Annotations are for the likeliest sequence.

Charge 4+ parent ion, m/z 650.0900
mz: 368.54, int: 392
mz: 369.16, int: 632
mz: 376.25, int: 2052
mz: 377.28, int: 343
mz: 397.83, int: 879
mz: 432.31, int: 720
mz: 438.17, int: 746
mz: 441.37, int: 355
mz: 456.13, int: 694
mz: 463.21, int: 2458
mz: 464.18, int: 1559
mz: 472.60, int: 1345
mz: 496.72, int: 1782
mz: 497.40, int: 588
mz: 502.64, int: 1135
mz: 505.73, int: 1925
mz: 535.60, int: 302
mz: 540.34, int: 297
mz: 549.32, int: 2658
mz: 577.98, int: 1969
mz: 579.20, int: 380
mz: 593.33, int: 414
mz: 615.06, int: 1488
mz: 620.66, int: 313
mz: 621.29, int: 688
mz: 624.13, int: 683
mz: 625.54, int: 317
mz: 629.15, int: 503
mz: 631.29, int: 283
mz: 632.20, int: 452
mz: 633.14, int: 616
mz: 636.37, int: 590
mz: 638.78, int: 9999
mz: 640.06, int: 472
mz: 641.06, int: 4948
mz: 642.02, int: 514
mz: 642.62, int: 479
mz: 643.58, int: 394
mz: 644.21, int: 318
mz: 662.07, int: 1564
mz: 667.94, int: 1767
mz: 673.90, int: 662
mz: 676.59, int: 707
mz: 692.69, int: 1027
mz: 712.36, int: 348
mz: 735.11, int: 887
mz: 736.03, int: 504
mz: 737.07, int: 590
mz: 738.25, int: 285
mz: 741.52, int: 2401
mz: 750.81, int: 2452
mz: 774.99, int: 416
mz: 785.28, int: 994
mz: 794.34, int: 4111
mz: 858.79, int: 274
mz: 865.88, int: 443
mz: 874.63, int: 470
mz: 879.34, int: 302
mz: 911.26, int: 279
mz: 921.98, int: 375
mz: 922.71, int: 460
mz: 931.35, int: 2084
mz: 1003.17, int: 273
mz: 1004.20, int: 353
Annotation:
  376.25 y1
  377.28 y1 iso1
  397.83 b6(2+)
  463.21 y2
  505.73 b8(2+)
  549.32 b9(2+)
  631.29 y4-18
  750.81 y11(2+)
  785.28 y12-18(2+)
  794.34 b6 or y12(2+)
  858.79 y13(2+)
  931.35 b15(2+) or y15(2+)
Top candidate: [TMT6plex]-SPPLLGSESPYEDFLSADSK[TMT6plex] (confidence 99%)
Mods: a TMT 6/10/11-plex tag on the N-terminus and a TMT 6/10/11-plex tag on K20; Molecular formula: C111[13C]8H183N23[15N]2O39; Calculated monoisotopic mass: 2596.3314 Da; Precursor mass error: -0.2 ppm; Intensity explained: 29%; Bonds covered: 6 of 19; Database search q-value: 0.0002; Residues the ladder does not order: S1-G6, P10-D18

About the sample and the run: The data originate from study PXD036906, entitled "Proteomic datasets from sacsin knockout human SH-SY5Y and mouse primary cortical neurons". Organism of origin: Mus musculus. The proteins were cleaved with trypsin. The peptide ions were fragmented by CID. Fragment masses are of low resolution, good to about 0.5 m/z.